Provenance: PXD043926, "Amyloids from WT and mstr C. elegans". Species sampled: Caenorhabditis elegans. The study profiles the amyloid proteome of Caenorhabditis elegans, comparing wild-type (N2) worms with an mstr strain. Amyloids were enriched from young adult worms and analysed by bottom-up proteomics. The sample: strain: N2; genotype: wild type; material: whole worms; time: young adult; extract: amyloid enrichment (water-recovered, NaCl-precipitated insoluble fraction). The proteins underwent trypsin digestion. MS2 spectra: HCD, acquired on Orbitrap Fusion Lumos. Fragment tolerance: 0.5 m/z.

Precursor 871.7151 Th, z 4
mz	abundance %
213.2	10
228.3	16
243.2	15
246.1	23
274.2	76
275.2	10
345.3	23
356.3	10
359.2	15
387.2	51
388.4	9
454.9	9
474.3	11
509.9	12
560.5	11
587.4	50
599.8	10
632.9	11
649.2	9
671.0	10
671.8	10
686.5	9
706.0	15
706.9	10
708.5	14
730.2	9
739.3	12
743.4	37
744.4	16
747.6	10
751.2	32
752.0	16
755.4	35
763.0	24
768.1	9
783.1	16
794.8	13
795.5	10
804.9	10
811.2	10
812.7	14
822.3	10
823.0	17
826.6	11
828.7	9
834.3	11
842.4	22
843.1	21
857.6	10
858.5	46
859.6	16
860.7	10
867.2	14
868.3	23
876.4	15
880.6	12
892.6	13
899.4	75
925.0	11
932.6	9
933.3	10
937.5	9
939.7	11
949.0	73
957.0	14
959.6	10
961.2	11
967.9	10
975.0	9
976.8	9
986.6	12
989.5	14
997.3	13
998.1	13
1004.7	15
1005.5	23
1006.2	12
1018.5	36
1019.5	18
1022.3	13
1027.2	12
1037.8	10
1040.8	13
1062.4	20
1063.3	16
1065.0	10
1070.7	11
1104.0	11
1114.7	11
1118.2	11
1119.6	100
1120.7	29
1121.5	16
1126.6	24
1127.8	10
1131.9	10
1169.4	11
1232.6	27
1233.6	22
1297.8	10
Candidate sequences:
#1 C(+57.02)IIPNEKKASGVIDSALVLNQLTC(+57.02)N(+0.98)GVLEGIR isolated at M+1: 0.90
Mods: carbamidomethylation on C1, carbamidomethylation on C24 and deamidation on N25; Molecular formula: C149H256N42O49S2; Explained intensity: 47%; Cleavages seen: 17 of 31; Protein match: Myosin-3 (myo-3, P12844); Residues: 684-715; Species: Caenorhabditis elegans; Precursor neutral mass: 3482.831 Da (M+1 peak); Residues whose order the peaks leave open: C1-I2, P4-V12, D14-A16, L19-N20, G30-R32
Interpreted peaks:
| m/z | ion |
|---|---|
| 345.3 | y3+ +GIR |
| 474.3 | y4+ +E |
| 587.4 | y5+ +L |
| 686.5 | y6+ +V |
| 743.4 | y7+ +G |
| 858.5 | y8+ +N(+0.98) |
| 1018.5 | y9+ +C(+57.02) |
| 1119.6 | y10+ +T |
| 1232.6 | y11+ +L |
| 274.2 | b2+ +C(+57.02)I |
| 387.2 | b3+ +I |
| 1297.8 | b12+ |
| 706.0 | b13++ +I |
| 842.4 | b16++ +DSA |
| 899.4 | b17++ +L |
| 949.0 | b18++ +V |
| 1062.4 | b20++ +LN |
| 751.2 | b21+++ +Q |
| 359.2 | a3+ |
| 388.4 | b3+ isotope |
| 744.4 | y7+ isotope |
| 859.6 | y8+ isotope |
| 1019.5 | y9+ isotope |
| 1120.7 | y10+ isotope |
| 1233.6 | y11+ isotope |